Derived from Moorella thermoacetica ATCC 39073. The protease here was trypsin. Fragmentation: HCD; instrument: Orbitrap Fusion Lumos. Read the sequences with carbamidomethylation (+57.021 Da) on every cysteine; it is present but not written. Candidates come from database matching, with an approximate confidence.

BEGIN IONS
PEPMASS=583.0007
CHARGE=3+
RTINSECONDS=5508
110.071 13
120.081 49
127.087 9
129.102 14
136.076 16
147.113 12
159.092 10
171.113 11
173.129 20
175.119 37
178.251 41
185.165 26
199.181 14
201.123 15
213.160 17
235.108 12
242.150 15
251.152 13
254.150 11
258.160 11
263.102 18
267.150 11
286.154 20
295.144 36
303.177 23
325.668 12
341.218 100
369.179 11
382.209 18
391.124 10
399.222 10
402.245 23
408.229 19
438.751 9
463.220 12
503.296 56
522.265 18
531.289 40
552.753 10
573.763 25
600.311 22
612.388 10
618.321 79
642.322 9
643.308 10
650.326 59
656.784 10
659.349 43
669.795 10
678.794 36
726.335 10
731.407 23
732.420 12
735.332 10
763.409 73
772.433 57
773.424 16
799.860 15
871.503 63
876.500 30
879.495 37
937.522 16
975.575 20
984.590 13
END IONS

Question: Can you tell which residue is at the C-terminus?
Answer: Arginine, written R.

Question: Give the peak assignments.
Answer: 175.119 y1 | 531.289 y5 | 659.349 y6 | 772.433 y7 | 871.503 y8 | 984.590 y9 | 522.265 b5 | 650.326 b6 | 325.668 b6^2 | 763.409 b7 | 382.209 b7^2 | 876.500 b8 | 438.751 b8^2 | 975.575 b9 | 286.154 y2-H2O | 642.322 y6-NH3 | 341.218 internal VQL | 110.071 H immonium

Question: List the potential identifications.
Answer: HGLDVQLIVIQGLGER
Assignment confidence: 98%

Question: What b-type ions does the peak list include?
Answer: b5, b6, b7, b8 and b9.